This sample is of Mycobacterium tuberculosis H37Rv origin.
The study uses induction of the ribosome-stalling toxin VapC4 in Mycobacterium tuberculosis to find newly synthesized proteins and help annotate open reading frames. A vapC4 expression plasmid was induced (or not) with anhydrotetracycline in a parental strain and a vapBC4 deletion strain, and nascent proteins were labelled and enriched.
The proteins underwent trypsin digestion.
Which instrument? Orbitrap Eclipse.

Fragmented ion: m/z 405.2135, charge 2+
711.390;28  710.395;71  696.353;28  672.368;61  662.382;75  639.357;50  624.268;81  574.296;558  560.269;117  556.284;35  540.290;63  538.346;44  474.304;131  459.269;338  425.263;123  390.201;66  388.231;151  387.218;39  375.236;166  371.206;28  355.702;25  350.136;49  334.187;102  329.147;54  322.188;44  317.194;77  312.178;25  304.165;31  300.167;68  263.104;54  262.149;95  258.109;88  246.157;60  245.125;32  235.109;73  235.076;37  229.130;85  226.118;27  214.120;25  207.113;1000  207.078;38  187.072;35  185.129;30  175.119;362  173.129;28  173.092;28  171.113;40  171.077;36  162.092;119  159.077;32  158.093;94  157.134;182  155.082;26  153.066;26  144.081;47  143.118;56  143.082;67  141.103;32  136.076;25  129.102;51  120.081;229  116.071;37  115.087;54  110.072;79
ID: M(+15.99)STVLSR
Posterior probability: 99%
Molecular formula: C32H60N10O12S; Theoretical neutral mass: 808.4113 Da; Error: +1.4 ppm; Intensity explained: 18%; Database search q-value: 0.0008; Protein match: 3-oxoacyl-[acyl-carrier-protein] synthase 2 (kasB, P9WQD7); Residues: 85-91; Protein's organism: Mycobacterium tuberculosis
Interpreted peaks: y1-NH3 (158.093); b2-CH4SO (171.077); y1 (175.119); a2 (207.078); b2 (235.076); y2-NH3 (245.125); y2 (262.149); y3 (375.236); y4 (474.304); y6 (662.382)
Probable second peptide in the scan: SFDAAAAR (2+), giving b2 (235.109); y2 (246.157); y3 (317.194); b3 (350.136); y4 (388.231); y5 (459.269); y6 (574.296)